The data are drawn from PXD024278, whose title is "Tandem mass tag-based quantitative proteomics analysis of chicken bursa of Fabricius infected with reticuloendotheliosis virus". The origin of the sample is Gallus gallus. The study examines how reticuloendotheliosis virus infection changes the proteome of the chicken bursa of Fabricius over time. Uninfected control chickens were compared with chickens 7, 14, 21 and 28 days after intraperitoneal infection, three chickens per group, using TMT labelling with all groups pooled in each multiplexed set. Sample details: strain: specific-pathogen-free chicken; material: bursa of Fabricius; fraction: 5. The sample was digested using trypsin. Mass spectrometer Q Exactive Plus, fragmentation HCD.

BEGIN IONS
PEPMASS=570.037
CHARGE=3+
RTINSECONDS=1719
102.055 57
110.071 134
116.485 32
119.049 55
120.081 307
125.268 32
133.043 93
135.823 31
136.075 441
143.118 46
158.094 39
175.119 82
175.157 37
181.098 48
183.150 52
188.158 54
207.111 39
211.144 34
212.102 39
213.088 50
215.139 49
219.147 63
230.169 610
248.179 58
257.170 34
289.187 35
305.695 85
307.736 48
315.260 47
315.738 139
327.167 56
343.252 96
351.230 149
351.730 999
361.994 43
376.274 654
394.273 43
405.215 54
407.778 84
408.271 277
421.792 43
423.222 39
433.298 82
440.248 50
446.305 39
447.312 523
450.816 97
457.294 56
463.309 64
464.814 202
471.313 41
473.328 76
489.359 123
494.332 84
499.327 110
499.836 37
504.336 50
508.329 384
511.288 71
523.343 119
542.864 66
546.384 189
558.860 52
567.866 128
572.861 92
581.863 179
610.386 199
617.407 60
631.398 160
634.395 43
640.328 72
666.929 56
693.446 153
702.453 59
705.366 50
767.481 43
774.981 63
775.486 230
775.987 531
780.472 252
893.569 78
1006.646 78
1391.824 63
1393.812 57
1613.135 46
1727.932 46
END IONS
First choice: (+229.16)-K(+229.16)DILSFVAK(+229.16)
Conf.: firm, 99%
Modifications: a TMT 6/10/11-plex tag on the N-terminus, a TMT 6/10/11-plex tag on K1 and a TMT 6/10/11-plex tag on K9 | Molecular formula: C72[13C]12H141N14[15N]3O19 | Explained intensity: 50% | Observed mass: 1707.089 Da
Matched peaks:
y1+ 376.274
y2+ 447.312
y3+ 546.384
y4+ 693.446
y5+ 780.472
y6+ 893.569
y7+ 1006.646
b2+ 702.453
b2++ 351.730
b3++ 408.271
b4++ 464.814
b5++ 508.329
b6++ 581.863
b7++ 631.398
b5-H2O++ 499.327
b6-H2O++ 572.861
int SFVA 405.215
Imm-F 120.081
tag ion 230.169